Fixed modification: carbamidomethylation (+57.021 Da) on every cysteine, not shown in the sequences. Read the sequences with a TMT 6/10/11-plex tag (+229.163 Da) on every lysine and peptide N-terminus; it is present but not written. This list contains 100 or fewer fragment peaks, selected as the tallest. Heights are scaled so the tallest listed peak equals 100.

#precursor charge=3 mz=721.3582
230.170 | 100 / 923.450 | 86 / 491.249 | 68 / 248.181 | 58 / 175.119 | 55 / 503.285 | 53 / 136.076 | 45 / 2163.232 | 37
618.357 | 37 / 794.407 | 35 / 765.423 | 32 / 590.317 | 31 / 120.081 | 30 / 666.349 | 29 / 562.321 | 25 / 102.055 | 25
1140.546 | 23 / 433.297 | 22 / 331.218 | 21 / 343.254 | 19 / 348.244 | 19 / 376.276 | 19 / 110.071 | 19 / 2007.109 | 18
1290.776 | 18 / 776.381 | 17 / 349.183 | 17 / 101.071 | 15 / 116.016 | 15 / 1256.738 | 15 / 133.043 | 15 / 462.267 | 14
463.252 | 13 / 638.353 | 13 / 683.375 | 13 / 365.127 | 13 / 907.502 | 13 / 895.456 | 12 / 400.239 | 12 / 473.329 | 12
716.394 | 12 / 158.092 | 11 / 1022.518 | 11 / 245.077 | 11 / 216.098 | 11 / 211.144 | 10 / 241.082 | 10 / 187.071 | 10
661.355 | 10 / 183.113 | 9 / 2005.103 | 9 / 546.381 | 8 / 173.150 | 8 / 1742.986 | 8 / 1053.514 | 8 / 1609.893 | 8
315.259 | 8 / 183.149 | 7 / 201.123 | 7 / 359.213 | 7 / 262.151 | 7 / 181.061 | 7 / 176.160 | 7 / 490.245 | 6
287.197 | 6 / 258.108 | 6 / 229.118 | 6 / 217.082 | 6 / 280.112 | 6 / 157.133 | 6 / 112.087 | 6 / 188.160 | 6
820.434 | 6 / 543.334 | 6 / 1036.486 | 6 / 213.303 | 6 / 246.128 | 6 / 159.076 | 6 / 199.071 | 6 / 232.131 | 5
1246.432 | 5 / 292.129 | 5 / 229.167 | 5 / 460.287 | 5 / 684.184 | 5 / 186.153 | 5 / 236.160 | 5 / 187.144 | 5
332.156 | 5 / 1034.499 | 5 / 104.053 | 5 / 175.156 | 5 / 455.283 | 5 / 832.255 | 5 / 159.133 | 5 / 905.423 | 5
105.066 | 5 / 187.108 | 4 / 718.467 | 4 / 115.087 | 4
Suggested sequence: ICYQEVSQCFGVLSSR (prob. 0.99)
PTMs: only the fixed ones | Elemental formula: C90[13C]4H149N24[15N]O29S2 | Monoisotopic mass: 2161.0499 Da | Precursor error: +1.3 ppm | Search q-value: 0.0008 | Source protein: DNA damage-binding protein 1 (DDB1, Q16531) | Residues: 724-739 | Taxon: Homo sapiens | Measured neutral mass: 2161.053 Da
Fragment annotation: y1 175.119 | y2 262.151 | y3 349.183 | y4 462.267 | y6 618.357 | y7 765.423 | y9 1053.514 | y10 1140.546 | b1 343.254 | b2 503.285 | b3 666.349 | b4 794.407 | b5 923.450 | b6 1022.518 | y1-NH3 158.092 | y3-NH3 332.156 | y9-NH3 1036.486 | a1 315.259 | a3 638.353 | a5 895.456 | internal CFG 365.127 | immonium Q 101.071 | immonium E 102.055 | immonium R-NH3 112.087 | immonium F 120.081 | immonium C(cam) 133.043 | immonium Y 136.076 | whole tag 230.170

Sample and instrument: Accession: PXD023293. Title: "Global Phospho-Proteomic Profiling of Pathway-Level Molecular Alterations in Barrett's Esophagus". Sampled organism(s): Homo sapiens. Sample conditions: material: esophageal biopsy; multiplexed: Barrett's esophagus, paired adjacent normal and non-Barrett's control biopsies. The protein sample was treated with trypsin for digestion. Acquired on Q Exactive HF-X. Multiply charged fragments may be listed at their singly charged m/z, since the data were charge-deconvoluted.